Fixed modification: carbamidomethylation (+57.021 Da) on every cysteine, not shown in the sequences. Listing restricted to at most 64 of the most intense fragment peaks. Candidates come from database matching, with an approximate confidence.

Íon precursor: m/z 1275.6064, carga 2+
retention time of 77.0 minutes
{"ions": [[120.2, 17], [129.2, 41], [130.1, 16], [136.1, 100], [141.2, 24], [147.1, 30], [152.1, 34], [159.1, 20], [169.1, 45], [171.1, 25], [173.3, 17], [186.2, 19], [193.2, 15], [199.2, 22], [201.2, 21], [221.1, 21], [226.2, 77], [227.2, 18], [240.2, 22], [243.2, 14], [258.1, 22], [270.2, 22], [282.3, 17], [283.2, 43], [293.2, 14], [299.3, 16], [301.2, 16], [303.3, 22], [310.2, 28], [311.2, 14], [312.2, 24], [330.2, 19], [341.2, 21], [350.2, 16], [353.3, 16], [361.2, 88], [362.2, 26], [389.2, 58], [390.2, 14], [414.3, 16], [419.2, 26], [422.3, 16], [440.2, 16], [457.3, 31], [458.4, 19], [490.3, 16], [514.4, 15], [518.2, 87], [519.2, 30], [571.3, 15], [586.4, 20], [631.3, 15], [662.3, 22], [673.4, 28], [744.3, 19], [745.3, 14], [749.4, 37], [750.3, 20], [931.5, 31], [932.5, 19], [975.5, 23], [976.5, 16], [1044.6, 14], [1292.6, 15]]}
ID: [Delta:H(2)C(2)]-AAGYELGKDITLAMDCAASEFYK (90%)
Matched intensity: 55%; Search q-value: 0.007; From protein: Enolase (eno, P0A6Q1); Organism: Escherichia coli
Peak identities:
- 147.1: y1
- 310.2: y2
- 457.3: y3
- 586.4: y4
- 673.4: y5
- 744.3: y6
- 975.5: y8
- 1292.6: y11
- 169.1: b2
- 226.2: b3
- 389.2: b4
- 518.2: b5
- 631.3: b6
- 931.5: b9
- 1044.6: b10
- 129.2: y1-H2O
- 293.2: y2-NH3
- 440.2: y3-NH3
- 141.2: a2
- 361.2: a4
- 490.3: a5
- 120.2: imm F
- 136.1: imm Y
- 390.2: b4 M+1
- 519.2: b5 M+1
- 932.5: b9 M+1
- 976.5: y8 M+1

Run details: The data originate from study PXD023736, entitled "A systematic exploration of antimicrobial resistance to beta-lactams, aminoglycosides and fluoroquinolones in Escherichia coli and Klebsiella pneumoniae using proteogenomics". The sample material stems from Escherichia coli. Clinical Escherichia coli and Klebsiella pneumoniae isolates were profiled by whole genome sequencing, broth microdilution susceptibility testing and shotgun proteomics to see which antimicrobial resistance proteins can be detected by LC-MS/MS and explain resistance to beta-lactams, aminoglycosides and fluoroquinolones. Protein abundances, including porins, were compared between resistant and susceptible isolates. The protein sample was treated with trypsin for digestion. Peptides were fragmented with HCD and the spectra were recorded on Orbitrap Fusion Lumos. Fragments were measured at unit resolution, so match them within 0.5 m/z.